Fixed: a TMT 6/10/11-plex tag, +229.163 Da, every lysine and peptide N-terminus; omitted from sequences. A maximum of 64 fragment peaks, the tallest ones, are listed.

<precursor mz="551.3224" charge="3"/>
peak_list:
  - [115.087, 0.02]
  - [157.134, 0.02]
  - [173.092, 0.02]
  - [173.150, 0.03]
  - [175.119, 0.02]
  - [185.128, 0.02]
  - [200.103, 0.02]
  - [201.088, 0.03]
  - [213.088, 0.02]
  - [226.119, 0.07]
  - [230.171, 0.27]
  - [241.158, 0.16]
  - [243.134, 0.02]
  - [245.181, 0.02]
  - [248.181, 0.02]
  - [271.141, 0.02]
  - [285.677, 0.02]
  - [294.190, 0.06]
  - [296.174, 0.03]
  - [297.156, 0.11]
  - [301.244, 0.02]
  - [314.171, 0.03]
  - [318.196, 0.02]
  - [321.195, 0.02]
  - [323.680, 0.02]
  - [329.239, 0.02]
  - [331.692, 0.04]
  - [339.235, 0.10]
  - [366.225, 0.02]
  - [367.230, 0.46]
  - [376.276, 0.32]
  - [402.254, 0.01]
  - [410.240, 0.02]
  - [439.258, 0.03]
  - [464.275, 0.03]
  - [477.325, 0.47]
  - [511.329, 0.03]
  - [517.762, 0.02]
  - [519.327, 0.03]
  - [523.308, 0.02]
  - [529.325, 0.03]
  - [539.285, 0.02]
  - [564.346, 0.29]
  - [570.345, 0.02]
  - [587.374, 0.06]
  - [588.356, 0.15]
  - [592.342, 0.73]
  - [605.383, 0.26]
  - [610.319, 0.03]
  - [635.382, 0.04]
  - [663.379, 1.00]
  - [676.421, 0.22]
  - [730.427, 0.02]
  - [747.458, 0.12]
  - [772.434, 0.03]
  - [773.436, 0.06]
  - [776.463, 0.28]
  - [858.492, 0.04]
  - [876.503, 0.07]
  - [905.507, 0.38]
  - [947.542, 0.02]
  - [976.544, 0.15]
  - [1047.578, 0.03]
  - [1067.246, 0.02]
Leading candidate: HPQALEAAQTK [almost certain, 99%]
Mass error: -0.3 ppm; Intensity explained: 88%; Bond coverage: 9 of 10; Measured neutral mass: 1650.945 Da; Residues the ladder does not order: P2-Q3
Assigned peaks: 157.13 -> int AL-CO | 173.09 -> int EA-CO | 185.13 -> int AL | 200.10 -> int QA | 201.09 -> int EA | 226.12 -> int PQ | 230.17 -> intact tag | 243.13 -> int LE | 271.14 -> int AAQ | 294.19 -> y3-H2O²⁺ | 297.16 -> int PQA | 314.17 -> int ALE | 323.68 -> b4-NH3²⁺ | 339.24 -> a1 | 367.23 -> b1 | 376.28 -> y1 | 410.24 -> int PQAL | 477.33 -> y2 | 539.29 -> int PQALE | 564.35 -> a3 | 587.37 -> y3-H2O | 588.36 -> y3-NH3 | 592.34 -> b3 | 605.38 -> y3 | 610.32 -> int PQALEA | 635.38 -> a4 | 663.38 -> b4 | 676.42 -> y4 | 730.43 -> y5-NH3 | 747.46 -> y5 | 776.46 -> b5 | 858.49 -> y6-H2O | 876.50 -> y6 | 905.51 -> b6 | 976.54 -> b7 | 1047.58 -> b8

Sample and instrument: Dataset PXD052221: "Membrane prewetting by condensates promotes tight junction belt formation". Sample organism: Canis lupus familiaris. Conditions of this sample: strain: MDCK-II. Digestion of the proteins employed trypsin. The peptides were measured on Orbitrap Fusion Lumos.